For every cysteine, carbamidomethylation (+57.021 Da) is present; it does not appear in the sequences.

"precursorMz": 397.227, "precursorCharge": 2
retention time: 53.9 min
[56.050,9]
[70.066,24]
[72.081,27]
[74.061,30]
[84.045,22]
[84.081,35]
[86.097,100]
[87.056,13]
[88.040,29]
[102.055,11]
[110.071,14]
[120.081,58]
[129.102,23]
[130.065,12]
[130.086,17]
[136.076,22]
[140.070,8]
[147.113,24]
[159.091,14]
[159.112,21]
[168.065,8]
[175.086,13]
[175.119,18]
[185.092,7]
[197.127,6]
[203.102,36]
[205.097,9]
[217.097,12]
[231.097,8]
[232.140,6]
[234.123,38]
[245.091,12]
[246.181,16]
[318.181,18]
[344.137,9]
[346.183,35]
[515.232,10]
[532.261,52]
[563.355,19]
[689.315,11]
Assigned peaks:
y1 +K: 147.113
y2 +V: 246.181
y5 +GFL: 563.355
b2 +TE: 231.097
y1-H2O: 129.102
y1-NH3: 130.086
a1: 74.061
a2: 203.102
internal-GFL: 318.181
imm(V): 72.081
imm(E-H2O): 84.045
imm(K-NH3): 84.081
imm(L/I): 86.097
imm(E): 102.055
imm(F): 120.081
Best candidate: TEGFLVK
Conf.: probable, 85%
Modified residues: none
Elemental formula: C37H60N8O11
Share of listed intensity explained: 52%
Backbone bonds with an ion: 3 of 6
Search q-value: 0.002
From protein: Calmodulin-regulated spectrin-associated protein 1 (Camsap1, A2AHC3)
Position in protein: 951-957
Protein's organism: Mus musculus

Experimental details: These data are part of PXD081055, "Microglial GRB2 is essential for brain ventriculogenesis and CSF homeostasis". Species: Mus musculus. Recorded for this sample: material: whole brain; genotype: microglia-specific Grb2 knockout (Cx3cr1-Cre Grb2 fl/fl); health: hydrocephalus. enzyme=trypsin. How were the spectra acquired? On Q Exactive Plus, using HCD.